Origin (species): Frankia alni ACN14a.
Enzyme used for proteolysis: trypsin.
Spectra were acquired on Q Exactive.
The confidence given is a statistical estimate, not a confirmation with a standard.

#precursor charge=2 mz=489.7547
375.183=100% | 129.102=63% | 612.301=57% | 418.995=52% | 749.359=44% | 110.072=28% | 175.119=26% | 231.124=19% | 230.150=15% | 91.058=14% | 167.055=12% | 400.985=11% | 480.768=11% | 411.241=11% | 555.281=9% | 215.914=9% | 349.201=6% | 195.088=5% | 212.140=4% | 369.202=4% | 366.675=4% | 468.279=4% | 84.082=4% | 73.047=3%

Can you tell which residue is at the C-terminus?
Arginine, written R.

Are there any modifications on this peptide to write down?
None to report.

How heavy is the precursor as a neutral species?
It is 977.495 Da, since (m/z − 1.00728) × 2 gives that value.

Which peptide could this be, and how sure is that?
TKHGWGHR - high, 99%

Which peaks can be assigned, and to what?
y1 (175.12), y3 (369.20), y4 (555.28), y5 (612.30), y6 (749.36), y6++ (375.18), b2 (230.15), b2-H2O (212.14), b3-H2O (349.20), internal HG (195.09), K-NH3 immonium (84.08), H immonium (110.07)

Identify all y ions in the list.
y1, y3, y4, y5 and y6.

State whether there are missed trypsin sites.
missed=1; after K2.